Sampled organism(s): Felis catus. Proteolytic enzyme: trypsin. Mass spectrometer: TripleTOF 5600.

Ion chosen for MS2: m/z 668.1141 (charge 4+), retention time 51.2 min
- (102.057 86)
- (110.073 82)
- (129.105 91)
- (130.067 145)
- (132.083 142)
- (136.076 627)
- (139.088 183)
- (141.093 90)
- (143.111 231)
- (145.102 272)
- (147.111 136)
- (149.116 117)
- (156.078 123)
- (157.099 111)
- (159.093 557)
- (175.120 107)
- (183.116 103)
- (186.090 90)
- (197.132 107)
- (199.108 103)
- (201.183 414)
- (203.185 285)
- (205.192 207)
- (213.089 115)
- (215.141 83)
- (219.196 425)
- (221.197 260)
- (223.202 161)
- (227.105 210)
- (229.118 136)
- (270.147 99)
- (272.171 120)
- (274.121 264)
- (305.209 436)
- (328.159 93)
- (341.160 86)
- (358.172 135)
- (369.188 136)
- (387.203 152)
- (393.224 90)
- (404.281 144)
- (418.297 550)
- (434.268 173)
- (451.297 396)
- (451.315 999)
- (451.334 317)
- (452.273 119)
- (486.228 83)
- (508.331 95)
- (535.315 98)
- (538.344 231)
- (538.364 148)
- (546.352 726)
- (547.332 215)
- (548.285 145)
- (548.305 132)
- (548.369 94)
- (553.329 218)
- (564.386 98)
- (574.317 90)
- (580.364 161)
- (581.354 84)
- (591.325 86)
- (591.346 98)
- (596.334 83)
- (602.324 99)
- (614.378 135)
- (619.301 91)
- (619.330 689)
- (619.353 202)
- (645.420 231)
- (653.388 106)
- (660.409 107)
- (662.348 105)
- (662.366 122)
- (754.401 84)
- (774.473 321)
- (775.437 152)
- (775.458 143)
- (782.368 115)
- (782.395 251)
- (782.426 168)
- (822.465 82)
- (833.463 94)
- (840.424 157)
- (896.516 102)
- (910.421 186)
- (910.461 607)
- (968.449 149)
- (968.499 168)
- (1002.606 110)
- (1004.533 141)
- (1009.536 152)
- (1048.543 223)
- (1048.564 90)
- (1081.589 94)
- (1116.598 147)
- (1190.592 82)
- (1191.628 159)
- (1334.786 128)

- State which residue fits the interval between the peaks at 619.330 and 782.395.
  That is a gap of 163.065, so it matches tyrosine (Y) (residue mass 163.063).

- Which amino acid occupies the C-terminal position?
  The residue is lysine (K).

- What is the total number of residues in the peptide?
  Length: 17 residues.

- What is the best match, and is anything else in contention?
  (+304.21)-ENAYQVISWLLPENQEK(+304.21)
Reliability: firm

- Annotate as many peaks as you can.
  Imm-Y 136.076, Imm-W 159.093, internal ISW 387.203, y1 451.315, b2 548.305, y2 580.364, a3 591.346, b3 619.330, a4 754.401, b4 782.395, y4 822.465, b5 910.461, b6 1009.536, y6 1048.564, b8-H2O 1191.628

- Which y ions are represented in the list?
  y1, y2, y4 and y6.